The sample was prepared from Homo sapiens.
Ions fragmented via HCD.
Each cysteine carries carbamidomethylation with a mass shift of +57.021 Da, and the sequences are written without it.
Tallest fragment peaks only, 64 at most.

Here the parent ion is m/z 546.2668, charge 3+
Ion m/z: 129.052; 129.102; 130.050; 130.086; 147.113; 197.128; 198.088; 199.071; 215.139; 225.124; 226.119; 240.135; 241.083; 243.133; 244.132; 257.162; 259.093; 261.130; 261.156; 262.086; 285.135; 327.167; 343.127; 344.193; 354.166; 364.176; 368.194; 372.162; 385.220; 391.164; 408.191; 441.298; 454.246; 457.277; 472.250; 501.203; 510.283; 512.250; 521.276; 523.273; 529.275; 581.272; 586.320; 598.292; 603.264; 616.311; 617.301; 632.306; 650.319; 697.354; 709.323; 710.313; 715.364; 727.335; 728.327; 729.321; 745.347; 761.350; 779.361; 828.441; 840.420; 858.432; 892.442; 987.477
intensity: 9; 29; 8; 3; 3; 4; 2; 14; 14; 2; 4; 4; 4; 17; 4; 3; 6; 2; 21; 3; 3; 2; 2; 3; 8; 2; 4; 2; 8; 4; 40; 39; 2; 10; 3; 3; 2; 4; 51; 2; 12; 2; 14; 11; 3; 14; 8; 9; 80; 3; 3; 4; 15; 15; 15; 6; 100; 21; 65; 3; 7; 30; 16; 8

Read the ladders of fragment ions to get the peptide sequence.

Converting the precursor at m/z 546.2668 (3+) to neutral mass gives 1635.779 Da.

Beginning at water plus a proton (19.018), read the y ions from the C-terminus:
y1 147.113: +128.095 = K
y2 261.156: +114.043 = N
y3 408.191: +147.035 = M(+15.99)
y4 521.276: +113.085 = L/I
y5 650.319: +129.043 = E
y6 779.361: +129.042 = E
y7 892.442: +113.081 = L/I
Gap between the last y ion and the whole peptide (MH+): 744.34 = residues left unassigned

From a start of one proton (1.007), the b ions read from the N-terminal end:
b2 257.162: +256.155 = a gap that fits K + Q (order open)
b3 385.220: +128.058 = Q
b4 472.250: +87.030 = S
b5 529.275: +57.025 = G
b6 616.311: +87.036 = S
b7 745.347: +129.036 = E
b8 858.432: +113.085 = L/I
b9 987.477: +129.045 = E

These steps get as far as {256.155}QSGSELEELM(+15.99)NK, leaving the gaps open. L = Leu or Ile.

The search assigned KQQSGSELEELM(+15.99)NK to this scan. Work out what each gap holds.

Gap 256.155 -> KQ (256.154)
Calculated mass 1635.777 Da; observed 1635.779 Da.

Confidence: 99%
Identified fragments: 745.35 -> b7, 650.32 -> y5, 779.36 -> y6, 521.28 -> y4, 408.19 -> y3, 858.43 -> b8, 129.10 -> y1-18, 261.16 -> y2, 761.35 -> y6-18, 243.13 -> internal EL, 892.44 -> y7, 715.36 -> y6-64, 728.33 -> b7-17, 727.34 -> b7-18, 586.32 -> y5-64, 616.31 -> b6, 215.14 -> internal EL-28, 529.28 -> b5, 598.29 -> b6-18, 457.28 -> y4-64, 632.31 -> y5-18, 987.48 -> b9, 385.22 -> b3, 840.42 -> b8-18, 259.09 -> internal EE, 240.14 -> b2-17, 391.16 -> y3-17, 241.08 -> internal EE-18, 244.13 -> y2-17, 368.19 -> b3-17, 512.25 -> b5-17, 257.16 -> b2, 344.19 -> y3-64, 147.11 -> y1, 472.25 -> b4, 130.09 -> y1-17, 262.09 -> internal M(+15.99)N, 225.12 -> internal EL-18, 454.25 -> b4-18, 364.18 -> b7-18^2